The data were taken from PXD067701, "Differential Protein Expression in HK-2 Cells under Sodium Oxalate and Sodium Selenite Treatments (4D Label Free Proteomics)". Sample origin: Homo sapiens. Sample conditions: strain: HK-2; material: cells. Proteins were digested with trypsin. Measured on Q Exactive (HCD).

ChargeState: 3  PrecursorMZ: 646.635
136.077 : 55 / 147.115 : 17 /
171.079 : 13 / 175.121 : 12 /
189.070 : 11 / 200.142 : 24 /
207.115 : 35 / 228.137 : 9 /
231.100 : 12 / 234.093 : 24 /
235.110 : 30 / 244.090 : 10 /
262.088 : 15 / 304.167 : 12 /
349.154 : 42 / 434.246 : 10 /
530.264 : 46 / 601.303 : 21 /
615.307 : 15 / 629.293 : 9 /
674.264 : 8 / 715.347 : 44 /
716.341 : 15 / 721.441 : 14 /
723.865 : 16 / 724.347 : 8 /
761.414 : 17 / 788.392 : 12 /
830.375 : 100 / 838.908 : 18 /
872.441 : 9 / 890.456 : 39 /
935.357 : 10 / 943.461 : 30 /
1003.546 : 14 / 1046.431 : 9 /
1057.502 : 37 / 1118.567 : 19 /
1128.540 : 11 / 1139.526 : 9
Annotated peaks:
147.115 y1
231.100 internal-TE
234.093 a2
262.088 b2
615.307 y10-NH3++
674.264 b6-H2O
715.347 y12-NH3++
723.865 y12++
761.414 y6
788.392 y13++
838.908 y14++
872.441 y7-H2O
890.456 y7
935.357 b8
1003.546 y8
1118.567 y9
Candidates, best first:
  C(+57.02)TTEAEQDIEEEKVEK (very likely)
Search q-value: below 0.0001
Protein: RELT-like protein 1 (RELL1, Q8IUW5)
Observed mass: 1936.883 Da
Residues the ladder does not order: C1-T2, A5-Q7, E11-E15